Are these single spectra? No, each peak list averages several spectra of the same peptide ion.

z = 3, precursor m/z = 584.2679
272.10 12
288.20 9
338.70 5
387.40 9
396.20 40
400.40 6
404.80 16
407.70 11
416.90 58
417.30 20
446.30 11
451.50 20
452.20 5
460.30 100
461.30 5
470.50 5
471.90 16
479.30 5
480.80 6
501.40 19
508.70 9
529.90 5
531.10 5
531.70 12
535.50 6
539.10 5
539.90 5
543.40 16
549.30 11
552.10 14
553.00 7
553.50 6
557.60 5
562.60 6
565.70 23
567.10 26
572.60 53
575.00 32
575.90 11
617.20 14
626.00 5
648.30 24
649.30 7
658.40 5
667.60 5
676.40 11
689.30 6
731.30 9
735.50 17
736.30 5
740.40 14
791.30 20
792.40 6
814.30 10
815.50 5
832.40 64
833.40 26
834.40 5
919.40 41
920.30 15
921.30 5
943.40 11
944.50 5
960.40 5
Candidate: HGHNETDQPSFTQPR - secure
PTMs: none | Bond coverage: 10 of 14 | Source protein: 2-oxoglutarate dehydrogenase, mitochondrial (kgd1, O74378) | Position in protein: 504-518 | Taxon: Schizosaccharomyces pombe
Fragment assignments: {"y2": 272.10, "b5++": 288.20, "b6++": 338.70, "b7++": 396.20, "y3": 400.40, "y7++": 416.90, "b4": 446.30, "b8++": 460.30, "y8-H2O++": 471.90, "y8++": 480.80, "y4": 501.40, "b9++": 508.70, "b10-H2O++": 543.40, "b10++": 552.10, "b5": 575.00, "b5 isotope": 575.90, "b11++": 626.00, "y5": 648.30, "y5 isotope": 649.30, "b12++ or b6": 676.40, "b13-H2O++": 731.30, "y6": 735.50, "b13++": 740.40, "b7": 791.30, "b7 isotope": 792.40, "y7": 832.40, "y7 isotope": 833.40, "b8": 919.40, "b8 isotope": 920.30, "y8": 960.40}

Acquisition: The sample under study is from Schizosaccharomyces pombe. Peptides were fragmented with CID. Fragment masses are of low resolution, good to about 0.5 m/z.